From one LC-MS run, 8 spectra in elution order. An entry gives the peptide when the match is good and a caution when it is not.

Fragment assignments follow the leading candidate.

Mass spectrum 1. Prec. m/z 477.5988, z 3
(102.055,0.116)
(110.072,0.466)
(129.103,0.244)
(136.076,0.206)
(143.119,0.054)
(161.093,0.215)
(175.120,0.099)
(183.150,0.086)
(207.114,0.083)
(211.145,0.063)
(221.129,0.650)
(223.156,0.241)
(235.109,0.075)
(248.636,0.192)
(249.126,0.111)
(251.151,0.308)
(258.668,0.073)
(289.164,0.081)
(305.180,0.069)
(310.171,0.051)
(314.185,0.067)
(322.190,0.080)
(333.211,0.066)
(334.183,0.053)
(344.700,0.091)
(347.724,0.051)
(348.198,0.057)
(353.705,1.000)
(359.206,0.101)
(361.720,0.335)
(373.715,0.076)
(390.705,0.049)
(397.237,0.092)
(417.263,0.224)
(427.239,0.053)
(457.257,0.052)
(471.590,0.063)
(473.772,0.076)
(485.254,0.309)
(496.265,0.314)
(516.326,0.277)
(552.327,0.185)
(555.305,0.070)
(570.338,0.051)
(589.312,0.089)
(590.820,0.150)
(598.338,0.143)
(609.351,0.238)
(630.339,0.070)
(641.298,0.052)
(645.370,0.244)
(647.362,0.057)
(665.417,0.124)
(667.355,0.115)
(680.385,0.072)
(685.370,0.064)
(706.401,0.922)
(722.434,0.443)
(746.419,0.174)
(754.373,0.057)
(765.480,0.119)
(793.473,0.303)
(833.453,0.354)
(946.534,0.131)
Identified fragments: {"175.120": "y1", "289.164": "y2", "417.263": "y3", "516.326": "y4", "258.668": "y4 2+", "645.370": "y5", "746.419": "y6", "373.715": "y6 2+", "833.453": "y7", "946.534": "y8", "473.772": "y8 2+", "555.305": "y9 2+", "590.820": "y10 2+", "647.362": "y11 2+", "251.151": "b2", "322.190": "b3", "485.254": "b4", "598.338": "b5", "685.370": "b6", "314.185": "y5-H2O 2+", "667.355": "b6-H2O", "334.183": "b6-H2O 2+", "223.156": "a2", "457.257": "a4", "471.590": "precursor-H2O 3+", "102.055": "E immonium", "110.072": "H immonium", "136.076": "Y immonium"}
Suggested sequence: HLAYLSTEVKNR (99%)
Molecular formula: C63H103N19O19
Bonds covered: 11 of 11
Likely interfering peptide: TFPLHSPR [z=2] - b2 249.126, y3 359.206, y4 496.265, y5 609.351, y6 706.401

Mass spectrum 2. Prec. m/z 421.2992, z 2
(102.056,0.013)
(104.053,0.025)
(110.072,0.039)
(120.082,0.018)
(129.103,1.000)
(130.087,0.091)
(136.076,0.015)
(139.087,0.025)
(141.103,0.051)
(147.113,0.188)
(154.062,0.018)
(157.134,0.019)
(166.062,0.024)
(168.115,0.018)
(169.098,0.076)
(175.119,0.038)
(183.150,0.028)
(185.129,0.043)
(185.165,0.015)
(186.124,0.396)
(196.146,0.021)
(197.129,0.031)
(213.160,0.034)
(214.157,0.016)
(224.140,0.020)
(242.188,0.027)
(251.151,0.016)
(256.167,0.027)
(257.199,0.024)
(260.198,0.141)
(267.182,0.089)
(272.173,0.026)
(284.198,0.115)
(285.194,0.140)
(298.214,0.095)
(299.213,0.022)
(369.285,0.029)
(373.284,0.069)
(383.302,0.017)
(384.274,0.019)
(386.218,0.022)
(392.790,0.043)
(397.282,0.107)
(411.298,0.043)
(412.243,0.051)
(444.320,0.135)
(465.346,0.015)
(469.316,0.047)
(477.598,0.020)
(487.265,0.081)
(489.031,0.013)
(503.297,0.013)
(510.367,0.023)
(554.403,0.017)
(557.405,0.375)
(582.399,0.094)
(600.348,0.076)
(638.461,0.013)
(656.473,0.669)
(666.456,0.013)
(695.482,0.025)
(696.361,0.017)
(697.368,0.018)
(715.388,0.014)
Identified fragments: {"147.113": "y1", "260.198": "y2", "373.284": "y3", "444.320": "y4", "557.405": "y5", "656.473": "y6", "392.790": "y7 2+", "186.124": "b2", "285.194": "b3", "469.316": "b5", "582.399": "b6", "695.482": "b7", "129.103": "y1-H2O", "130.087": "y1-NH3", "242.188": "y2-H2O", "384.274": "y7-NH3 2+", "168.115": "b2-H2O", "169.098": "b2-NH3", "267.182": "b3-H2O", "257.199": "a3", "554.403": "a6", "157.134": "int LA-CO", "185.129": "int LA", "185.165": "int VL-CO", "213.160": "int VL", "284.198": "int VLA", "298.214": "int LAL", "397.282": "int VLAL", "411.298": "int LALL"}
Suggested sequence: GKVLALLK (99%)
Molecular formula: C40H76N10O9
Bonds covered: 7 of 7

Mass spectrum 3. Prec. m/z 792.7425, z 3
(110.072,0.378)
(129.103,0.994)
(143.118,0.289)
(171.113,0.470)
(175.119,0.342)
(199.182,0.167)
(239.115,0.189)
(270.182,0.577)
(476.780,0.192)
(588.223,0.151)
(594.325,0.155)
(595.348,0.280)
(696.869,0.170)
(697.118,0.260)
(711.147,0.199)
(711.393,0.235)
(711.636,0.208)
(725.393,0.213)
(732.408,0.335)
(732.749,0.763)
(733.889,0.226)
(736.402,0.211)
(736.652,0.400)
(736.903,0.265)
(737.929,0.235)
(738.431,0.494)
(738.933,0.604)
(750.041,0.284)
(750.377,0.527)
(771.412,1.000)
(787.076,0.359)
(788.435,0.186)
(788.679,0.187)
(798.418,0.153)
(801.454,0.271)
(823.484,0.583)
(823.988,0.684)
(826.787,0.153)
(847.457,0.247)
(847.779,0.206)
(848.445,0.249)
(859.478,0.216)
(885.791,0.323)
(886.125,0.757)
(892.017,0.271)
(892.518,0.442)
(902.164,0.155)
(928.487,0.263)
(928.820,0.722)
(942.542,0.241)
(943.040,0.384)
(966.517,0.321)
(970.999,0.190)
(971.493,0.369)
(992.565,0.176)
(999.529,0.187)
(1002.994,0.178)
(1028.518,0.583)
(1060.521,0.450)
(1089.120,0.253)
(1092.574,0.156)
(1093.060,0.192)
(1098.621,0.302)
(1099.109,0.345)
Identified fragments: {"175.119": "y1", "847.457": "y7", "733.889": "y13 2+", "798.418": "y14 2+", "1002.994": "y17 2+", "1060.521": "y18 2+", "750.041": "y19 3+", "129.103": "b2 2+", "732.408": "y6-H2O", "594.325": "y10-H2O 2+", "970.999": "y17-CH4SO 2+", "1028.518": "y18-CH4SO 2+", "771.412": "precursor-CH4SO 3+", "787.076": "precursor-NH3 3+", "750.377": "y19 3+ iso1", "971.493": "y17-CH4SO 2+ iso1"}
Suggested sequence: KKDM(ox)YVEFGGTRTPSFELVR (90%)
Molecular formula: C106H166N28O32S
Bonds covered: 7 of 19

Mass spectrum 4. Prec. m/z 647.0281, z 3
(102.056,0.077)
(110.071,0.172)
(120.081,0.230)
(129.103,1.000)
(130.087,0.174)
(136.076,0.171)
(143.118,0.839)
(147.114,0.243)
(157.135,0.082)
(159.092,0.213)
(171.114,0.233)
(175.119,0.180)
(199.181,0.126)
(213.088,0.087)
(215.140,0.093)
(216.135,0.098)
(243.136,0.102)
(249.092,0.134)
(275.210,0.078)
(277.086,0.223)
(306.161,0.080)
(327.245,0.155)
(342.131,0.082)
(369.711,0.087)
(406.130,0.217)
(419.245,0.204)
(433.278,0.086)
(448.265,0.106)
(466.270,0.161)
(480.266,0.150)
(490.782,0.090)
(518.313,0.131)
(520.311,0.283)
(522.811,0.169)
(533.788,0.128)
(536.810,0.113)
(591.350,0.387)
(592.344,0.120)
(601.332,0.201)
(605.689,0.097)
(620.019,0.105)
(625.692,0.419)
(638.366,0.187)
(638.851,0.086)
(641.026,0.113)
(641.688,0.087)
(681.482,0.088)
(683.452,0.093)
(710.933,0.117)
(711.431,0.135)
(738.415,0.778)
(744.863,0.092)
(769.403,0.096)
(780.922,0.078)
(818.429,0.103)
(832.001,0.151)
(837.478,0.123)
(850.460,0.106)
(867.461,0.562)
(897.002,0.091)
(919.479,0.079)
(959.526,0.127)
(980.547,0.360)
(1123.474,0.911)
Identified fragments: {"147.114": "y1", "275.210": "y2", "433.278": "y4", "520.311": "y5", "591.350": "y6", "738.415": "y7", "369.711": "y7 2+", "867.461": "y8", "980.547": "y9", "490.782": "y9 2+", "710.933": "y13 2+", "832.001": "y15 2+", "277.086": "b2", "406.130": "b3", "959.526": "b8", "480.266": "b8 2+", "536.810": "b9 2+", "601.332": "b10 2+", "129.103": "y1-H2O", "130.087": "y1-NH3", "638.366": "y12-NH3 2+", "213.088": "b2-CH4SO", "342.131": "b3-CH4SO", "249.092": "a2", "625.692": "precursor-CH4SO 3+", "641.026": "precursor-H2O 3+", "215.140": "int EI-CO", "216.135": "int SK", "243.136": "int EI", "102.056": "E immonium", "120.081": "F immonium", "711.431": "y13 2+ iso1"}
Suggested sequence: M(ox)EEIKKAILEFASASKK (99%)
Molecular formula: C86H147N21O27S
Bonds covered: 11 of 16

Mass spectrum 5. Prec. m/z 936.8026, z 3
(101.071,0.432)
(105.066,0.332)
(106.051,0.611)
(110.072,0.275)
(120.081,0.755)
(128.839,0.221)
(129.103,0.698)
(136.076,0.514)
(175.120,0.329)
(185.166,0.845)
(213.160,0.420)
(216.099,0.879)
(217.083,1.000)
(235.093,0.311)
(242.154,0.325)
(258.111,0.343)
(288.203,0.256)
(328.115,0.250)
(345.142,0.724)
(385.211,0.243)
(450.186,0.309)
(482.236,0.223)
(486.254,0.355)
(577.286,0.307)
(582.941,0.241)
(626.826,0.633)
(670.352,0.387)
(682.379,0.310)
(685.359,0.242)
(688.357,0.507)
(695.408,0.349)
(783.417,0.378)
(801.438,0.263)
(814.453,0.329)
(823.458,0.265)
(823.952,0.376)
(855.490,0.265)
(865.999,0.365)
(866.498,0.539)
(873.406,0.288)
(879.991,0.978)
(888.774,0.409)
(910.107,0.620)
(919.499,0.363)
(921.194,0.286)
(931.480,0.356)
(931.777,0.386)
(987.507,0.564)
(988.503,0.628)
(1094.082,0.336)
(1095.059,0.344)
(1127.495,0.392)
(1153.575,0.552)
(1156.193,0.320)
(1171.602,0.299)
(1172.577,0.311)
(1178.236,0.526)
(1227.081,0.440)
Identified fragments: {"106.051": "y1", "235.093": "y2", "450.186": "y4", "1127.495": "y9", "213.160": "b2", "385.211": "b4", "486.254": "b5", "688.357": "b7", "801.438": "b8", "987.507": "b10", "1171.602": "b12", "217.083": "y2-H2O", "345.142": "y3-H2O", "670.352": "b7-H2O", "1153.575": "b12-H2O", "185.166": "a2", "101.071": "Q immonium", "136.076": "Y immonium", "988.503": "b10 iso1"}
Suggested sequence: VLGDTTTLADPSVVAQIKEQYESQES (90%)
Molecular formula: C120H194N30O47
Bonds covered: 11 of 25

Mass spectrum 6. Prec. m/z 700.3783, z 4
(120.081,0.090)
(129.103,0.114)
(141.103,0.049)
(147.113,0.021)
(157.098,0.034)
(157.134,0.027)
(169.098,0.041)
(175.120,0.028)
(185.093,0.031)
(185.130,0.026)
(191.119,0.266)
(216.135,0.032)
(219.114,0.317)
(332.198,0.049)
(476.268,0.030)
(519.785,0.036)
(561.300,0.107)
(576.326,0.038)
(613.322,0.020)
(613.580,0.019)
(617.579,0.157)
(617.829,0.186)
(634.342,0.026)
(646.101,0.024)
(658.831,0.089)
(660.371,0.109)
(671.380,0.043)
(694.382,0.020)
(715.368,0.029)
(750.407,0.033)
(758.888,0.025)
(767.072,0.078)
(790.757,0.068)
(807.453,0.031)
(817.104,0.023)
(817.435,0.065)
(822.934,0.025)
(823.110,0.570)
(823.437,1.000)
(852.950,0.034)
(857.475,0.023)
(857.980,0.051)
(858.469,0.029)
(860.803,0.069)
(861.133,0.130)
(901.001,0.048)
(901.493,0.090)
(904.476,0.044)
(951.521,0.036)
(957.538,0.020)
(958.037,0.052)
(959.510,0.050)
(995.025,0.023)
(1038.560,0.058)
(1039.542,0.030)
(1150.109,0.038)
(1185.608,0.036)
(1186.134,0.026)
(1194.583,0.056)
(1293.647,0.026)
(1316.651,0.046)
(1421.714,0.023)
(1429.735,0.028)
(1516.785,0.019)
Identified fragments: {"175.120": "y1", "561.300": "y5", "660.371": "y6", "823.437": "y7", "951.521": "y8", "476.268": "y8 2+", "1038.560": "y9", "519.785": "y9 2+", "576.326": "y10 2+", "1150.109": "y20 2+", "767.072": "y20 3+", "1185.608": "y21 2+", "790.757": "y21 3+", "823.110": "y22 3+", "617.579": "y22 4+", "860.803": "y23 3+", "219.114": "b2", "332.198": "b3", "191.119": "a2", "129.103": "int VG-CO", "141.103": "int PA-CO", "157.098": "int VG", "169.098": "int PA", "216.135": "int SK", "120.081": "F immonium", "617.829": "y22 4+ iso1", "861.133": "y23 3+ iso1"}
Suggested sequence: AFLPASLVERGYVEDLSKYVGETVR (90%)
Molecular formula: C127H200N32O39
Bonds covered: 11 of 24

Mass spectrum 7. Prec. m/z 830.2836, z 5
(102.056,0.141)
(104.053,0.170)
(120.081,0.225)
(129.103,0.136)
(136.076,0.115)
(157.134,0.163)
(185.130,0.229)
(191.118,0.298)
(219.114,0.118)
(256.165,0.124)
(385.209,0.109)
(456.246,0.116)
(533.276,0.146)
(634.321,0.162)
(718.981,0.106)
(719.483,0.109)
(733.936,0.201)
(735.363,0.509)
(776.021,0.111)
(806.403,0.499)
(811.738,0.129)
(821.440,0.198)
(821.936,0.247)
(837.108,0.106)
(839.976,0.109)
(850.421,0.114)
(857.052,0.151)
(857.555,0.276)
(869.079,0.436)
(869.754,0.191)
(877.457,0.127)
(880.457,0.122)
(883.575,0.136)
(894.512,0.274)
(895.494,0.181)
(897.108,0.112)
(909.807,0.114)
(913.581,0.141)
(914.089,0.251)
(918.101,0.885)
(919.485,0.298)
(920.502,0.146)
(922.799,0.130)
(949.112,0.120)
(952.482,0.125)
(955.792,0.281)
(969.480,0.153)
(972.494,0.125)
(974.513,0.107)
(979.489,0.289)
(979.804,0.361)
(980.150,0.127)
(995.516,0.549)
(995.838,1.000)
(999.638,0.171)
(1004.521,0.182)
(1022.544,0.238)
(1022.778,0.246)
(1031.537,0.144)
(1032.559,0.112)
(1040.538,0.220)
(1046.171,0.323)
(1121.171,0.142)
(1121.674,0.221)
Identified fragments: {"883.575": "y8", "718.981": "y13 2+", "857.052": "y15 2+", "913.581": "y16 2+", "949.112": "y17 2+", "999.638": "y18 2+", "1121.171": "y21 2+", "894.512": "y25 3+", "733.936": "b14 2+", "839.976": "b16 2+", "1031.537": "b20-NH3 2+", "102.056": "E immonium", "136.076": "Y immonium", "719.483": "y13 2+ iso1", "857.555": "y15 2+ iso1", "914.089": "y16 2+ iso1", "1121.674": "y21 2+ iso1"}
Suggested sequence: LGEGKIKEVILATNPDVEGDATALYLAQLIKPLGLKVTR (60%)

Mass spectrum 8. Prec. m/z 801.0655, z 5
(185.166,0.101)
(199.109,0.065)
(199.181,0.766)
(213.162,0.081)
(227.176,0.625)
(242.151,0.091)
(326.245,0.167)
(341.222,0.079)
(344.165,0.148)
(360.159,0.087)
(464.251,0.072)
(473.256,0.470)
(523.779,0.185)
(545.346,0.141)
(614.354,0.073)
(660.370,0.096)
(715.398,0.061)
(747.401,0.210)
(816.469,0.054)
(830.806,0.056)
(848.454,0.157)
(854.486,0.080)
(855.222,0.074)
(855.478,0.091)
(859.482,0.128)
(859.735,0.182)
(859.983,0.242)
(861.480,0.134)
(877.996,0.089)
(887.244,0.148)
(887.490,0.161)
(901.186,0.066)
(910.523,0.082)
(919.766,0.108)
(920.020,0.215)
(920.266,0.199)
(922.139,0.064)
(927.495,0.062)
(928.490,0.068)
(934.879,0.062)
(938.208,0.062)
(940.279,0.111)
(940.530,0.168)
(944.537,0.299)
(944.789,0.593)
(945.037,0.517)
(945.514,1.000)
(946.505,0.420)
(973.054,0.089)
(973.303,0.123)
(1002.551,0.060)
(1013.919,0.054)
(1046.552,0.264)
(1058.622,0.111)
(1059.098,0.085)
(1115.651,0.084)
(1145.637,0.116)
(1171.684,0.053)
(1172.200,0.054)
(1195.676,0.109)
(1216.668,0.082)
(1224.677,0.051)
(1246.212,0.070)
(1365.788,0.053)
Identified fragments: {"545.346": "y5", "660.370": "y6", "747.401": "y7", "848.454": "y8", "945.514": "y9", "473.256": "y9 2+", "1046.552": "y10", "523.779": "y10 2+", "1216.668": "y12", "1145.637": "y31 3+", "227.176": "b2", "326.245": "b3", "945.037": "b16 2+", "1058.622": "b18 2+", "927.495": "y9-H2O", "464.251": "y9-H2O 2+", "877.996": "y17-H2O 2+", "199.181": "a2", "185.166": "int LV-CO", "199.109": "int TP", "213.162": "int LV", "242.151": "int IQ", "341.222": "int VIQ", "928.490": "y9-H2O iso1"}
Suggested sequence: LLVIQPWDKTILPEIERAILKSDLGITPTSDGTVIR (90%)
Molecular formula: C182H306N46O54
Bonds covered: 12 of 35

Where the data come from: Material from Desulfofundulus sp. TPOSR was analysed. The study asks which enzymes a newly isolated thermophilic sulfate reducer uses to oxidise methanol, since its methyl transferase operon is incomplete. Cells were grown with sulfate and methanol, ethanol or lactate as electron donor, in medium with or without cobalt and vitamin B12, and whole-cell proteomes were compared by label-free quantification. Recorded for this sample: strain: TPOSR (DSM 110707); genome: GCF_011393055.1; material: cells; treatment: lactate (20 mM) as electron donor; time: mid-exponential phase. The proteins had been digested by trypsin. Which instrument and fragmentation? Orbitrap Exploris 480 and HCD.